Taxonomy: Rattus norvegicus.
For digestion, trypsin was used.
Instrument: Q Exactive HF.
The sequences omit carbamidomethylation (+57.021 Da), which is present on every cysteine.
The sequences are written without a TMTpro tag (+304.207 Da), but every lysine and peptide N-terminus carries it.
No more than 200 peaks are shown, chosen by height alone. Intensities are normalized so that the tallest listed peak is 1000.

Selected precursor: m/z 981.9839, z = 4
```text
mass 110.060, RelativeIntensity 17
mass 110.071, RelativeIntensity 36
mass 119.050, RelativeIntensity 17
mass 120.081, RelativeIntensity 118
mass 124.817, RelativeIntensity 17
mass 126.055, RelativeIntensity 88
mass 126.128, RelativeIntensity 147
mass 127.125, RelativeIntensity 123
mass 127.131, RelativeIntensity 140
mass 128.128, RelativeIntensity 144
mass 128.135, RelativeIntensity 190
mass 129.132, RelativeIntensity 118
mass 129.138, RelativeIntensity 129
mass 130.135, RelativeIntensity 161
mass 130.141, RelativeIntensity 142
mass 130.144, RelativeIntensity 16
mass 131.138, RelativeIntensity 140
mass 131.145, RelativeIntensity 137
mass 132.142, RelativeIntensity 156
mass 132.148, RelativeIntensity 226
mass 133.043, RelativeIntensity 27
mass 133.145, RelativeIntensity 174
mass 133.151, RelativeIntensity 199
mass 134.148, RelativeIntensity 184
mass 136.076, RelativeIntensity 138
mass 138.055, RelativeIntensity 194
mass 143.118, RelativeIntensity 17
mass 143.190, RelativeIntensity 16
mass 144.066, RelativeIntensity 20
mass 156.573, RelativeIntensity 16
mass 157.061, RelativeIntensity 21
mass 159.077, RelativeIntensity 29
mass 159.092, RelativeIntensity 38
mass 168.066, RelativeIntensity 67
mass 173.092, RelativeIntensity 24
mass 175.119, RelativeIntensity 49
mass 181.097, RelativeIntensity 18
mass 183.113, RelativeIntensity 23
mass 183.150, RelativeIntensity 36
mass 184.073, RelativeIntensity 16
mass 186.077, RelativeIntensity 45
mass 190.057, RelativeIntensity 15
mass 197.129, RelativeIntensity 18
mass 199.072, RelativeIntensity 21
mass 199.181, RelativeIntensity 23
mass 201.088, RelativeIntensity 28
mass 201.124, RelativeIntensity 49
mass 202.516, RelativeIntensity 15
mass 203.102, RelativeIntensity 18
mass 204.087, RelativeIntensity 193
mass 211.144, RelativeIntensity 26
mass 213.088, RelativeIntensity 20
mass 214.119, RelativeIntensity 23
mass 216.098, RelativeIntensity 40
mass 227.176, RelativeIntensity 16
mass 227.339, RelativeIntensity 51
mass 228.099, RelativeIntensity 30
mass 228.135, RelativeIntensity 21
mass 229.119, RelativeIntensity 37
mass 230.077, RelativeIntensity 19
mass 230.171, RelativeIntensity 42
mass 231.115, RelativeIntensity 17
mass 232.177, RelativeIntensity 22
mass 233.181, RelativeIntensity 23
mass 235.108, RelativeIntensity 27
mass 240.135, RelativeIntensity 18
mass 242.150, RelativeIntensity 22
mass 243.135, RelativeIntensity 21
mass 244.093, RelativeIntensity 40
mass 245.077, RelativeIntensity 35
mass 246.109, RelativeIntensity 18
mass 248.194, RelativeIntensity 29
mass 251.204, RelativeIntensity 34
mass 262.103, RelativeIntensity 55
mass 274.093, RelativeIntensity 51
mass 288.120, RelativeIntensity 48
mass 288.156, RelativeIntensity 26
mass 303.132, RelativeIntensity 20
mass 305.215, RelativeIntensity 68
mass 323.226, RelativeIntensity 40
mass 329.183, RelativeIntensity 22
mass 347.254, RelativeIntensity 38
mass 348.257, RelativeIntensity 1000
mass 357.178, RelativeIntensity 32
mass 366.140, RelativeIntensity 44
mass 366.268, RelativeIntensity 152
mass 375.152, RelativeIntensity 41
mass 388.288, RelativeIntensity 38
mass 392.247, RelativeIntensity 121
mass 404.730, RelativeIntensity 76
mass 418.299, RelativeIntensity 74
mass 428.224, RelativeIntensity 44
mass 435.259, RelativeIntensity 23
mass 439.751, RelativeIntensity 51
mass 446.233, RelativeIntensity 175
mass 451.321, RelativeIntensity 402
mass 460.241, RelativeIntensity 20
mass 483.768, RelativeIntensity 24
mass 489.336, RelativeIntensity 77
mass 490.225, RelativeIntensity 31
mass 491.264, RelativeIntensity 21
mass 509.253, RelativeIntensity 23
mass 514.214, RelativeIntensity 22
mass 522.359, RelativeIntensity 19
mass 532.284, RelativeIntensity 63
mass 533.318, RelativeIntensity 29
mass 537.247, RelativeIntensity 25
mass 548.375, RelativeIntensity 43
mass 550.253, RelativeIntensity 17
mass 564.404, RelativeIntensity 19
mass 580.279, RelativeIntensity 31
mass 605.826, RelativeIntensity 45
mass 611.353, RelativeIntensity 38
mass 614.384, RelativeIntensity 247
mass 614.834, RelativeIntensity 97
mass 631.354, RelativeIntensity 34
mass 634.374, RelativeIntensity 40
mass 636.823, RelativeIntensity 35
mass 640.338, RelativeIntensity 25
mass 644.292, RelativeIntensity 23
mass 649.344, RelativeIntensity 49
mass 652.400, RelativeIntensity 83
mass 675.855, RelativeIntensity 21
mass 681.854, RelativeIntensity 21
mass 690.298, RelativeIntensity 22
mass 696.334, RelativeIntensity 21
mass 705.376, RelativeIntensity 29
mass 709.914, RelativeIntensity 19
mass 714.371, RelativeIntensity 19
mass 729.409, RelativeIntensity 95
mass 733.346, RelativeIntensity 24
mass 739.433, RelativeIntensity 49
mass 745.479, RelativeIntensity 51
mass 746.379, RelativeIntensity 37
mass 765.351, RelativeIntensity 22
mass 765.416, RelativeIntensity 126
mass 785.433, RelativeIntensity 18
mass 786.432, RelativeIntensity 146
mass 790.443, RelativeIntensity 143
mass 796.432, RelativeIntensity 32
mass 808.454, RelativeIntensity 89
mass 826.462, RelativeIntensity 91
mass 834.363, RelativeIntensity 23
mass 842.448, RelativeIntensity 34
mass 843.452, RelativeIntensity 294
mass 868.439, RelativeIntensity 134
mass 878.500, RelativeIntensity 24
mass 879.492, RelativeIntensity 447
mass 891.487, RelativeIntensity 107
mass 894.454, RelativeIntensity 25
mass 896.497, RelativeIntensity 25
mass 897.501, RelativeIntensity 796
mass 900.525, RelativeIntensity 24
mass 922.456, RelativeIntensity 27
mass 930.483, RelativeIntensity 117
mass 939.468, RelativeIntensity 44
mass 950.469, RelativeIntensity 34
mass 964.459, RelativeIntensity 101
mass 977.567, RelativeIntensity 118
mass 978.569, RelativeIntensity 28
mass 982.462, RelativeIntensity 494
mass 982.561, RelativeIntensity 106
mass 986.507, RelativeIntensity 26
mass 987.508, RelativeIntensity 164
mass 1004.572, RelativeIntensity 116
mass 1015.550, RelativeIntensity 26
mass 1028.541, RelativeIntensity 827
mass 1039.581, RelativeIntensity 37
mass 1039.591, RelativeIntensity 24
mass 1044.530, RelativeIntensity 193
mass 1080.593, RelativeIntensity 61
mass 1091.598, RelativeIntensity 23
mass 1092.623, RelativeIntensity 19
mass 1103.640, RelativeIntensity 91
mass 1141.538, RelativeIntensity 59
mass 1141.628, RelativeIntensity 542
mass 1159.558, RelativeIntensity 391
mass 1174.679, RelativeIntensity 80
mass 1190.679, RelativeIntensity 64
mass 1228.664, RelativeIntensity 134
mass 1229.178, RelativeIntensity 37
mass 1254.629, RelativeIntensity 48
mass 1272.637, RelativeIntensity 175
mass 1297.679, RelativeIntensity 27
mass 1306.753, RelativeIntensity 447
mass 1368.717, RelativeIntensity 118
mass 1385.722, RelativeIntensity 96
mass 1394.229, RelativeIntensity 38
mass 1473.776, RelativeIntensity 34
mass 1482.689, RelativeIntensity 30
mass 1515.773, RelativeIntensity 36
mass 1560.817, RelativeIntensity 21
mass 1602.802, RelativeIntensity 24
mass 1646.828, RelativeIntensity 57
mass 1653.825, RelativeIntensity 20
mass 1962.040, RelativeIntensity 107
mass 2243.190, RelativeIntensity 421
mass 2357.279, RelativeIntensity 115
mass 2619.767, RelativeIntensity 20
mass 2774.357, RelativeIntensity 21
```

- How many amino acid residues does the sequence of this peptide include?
  The peptide has 33 residues.

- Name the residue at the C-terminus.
  Lysine (K)

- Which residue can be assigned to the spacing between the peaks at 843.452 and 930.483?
  For a gap of 87.031, the match is serine (S), with residue mass 87.032.

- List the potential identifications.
  LAYSSAMLSSAESSLDFSQSSSLLNGGSGGDYK
Posterior probability: 0.99

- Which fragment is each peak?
  451.321	y1
614.384	y2
729.409	y3
786.432	y4
843.452	y5
930.483	y6
987.508	y7
1044.530	y8
418.299	b1
489.336	b2
652.400	b3
739.433	b4
826.462	b5
897.501	b6
1028.541	b7
1141.628	b8
1228.664	b9
1515.773	b12
1602.802	b13
1141.538	y9-NH3
1254.629	y10-NH3
922.456	y16-NH3^2
808.454	b5-H2O
879.492	b6-H2O
1297.679	b10-H2O
1368.717	b11-H2O
159.077	internal SA
173.092	internal AE-CO
183.113	internal LS-H2O
199.181	internal LL-CO
201.088	internal AE
201.124	internal LS
216.098	internal SQ
227.176	internal LL
228.099	internal SSA-H2O
228.135	internal LN
229.119	internal LD
230.077	internal GGD
235.108	internal AY
244.093	internal SSS-H2O
246.109	internal SSA
262.103	internal SSS
288.120	internal SAE
288.156	internal LSS
303.132	internal SQS
375.152	internal SSAE
120.081	imm F
136.076	imm Y
305.215	cleaved tag
126.128	tag reporter
127.125	tag reporter
127.131	tag reporter
128.128	tag reporter
128.135	tag reporter
129.132	tag reporter
129.138	tag reporter
130.135	tag reporter
130.141	tag reporter
130.144	tag reporter
131.138	tag reporter
131.145	tag reporter
132.142	tag reporter
132.148	tag reporter
133.145	tag reporter
133.151	tag reporter
134.148	tag reporter